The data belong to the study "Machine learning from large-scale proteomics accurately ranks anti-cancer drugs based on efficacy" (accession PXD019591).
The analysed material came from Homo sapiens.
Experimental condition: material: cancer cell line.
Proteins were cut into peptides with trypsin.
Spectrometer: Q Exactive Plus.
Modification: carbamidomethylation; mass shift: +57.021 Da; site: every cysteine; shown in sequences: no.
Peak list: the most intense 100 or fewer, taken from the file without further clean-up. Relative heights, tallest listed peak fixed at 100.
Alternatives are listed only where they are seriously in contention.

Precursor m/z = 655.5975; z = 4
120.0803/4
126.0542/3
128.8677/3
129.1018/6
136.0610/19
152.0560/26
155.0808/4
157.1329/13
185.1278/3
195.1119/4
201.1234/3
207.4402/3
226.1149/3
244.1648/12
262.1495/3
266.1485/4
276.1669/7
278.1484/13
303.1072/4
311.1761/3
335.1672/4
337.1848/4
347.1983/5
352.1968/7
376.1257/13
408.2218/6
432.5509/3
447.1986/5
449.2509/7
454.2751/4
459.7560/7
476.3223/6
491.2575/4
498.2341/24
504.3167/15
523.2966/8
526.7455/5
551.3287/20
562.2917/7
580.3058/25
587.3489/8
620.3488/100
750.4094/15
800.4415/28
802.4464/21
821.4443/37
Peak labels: 523.2966 = y5, 262.1495 = y5^2+, 620.3488 = y6 +P, 498.2341 = y9^2+ +PPT[Phospho], 526.7455 = y10^2+ +G, 580.3058 = b7, 750.4094 = b9 +LG, 821.4443 = b10 +A, 352.1968 = y3-NH3, 800.4415 = y8-H3PO4, 449.2509 = y9-H3PO4^2+, 802.4464 = y17-H3PO4^2+, 278.1484 = b3-H2O, 491.2575 = b6-H2O, 562.2917 = b7-H2O, 155.0808 = int. GP, 157.1329 = int. AL-CO, 185.1278 = int. AL, 195.1119 = int. PP, 201.1234 = int. VT, 226.1149 = int. GAP, 266.1485 = int. PPA, 337.1848 = int. PPAA, 376.1257 = int. PPT[Phospho], 408.2218 = int. PPAAA, 504.3167 = int. PPPLV
Peptide matches:
1. TPPAAAALGAPPPLVTAAGPPT[Phospho]PPGPPR (good, 90%)
PTMs: phosphorylation on T22; Elemental formula: C117H188N31O35P; Mass error: -0.5 ppm; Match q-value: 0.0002; Precursor neutral mass: 2618.361 Da; Stretches of unproven order: T1-A7, L8-G9, P11-A18, P20-T22, P24-R28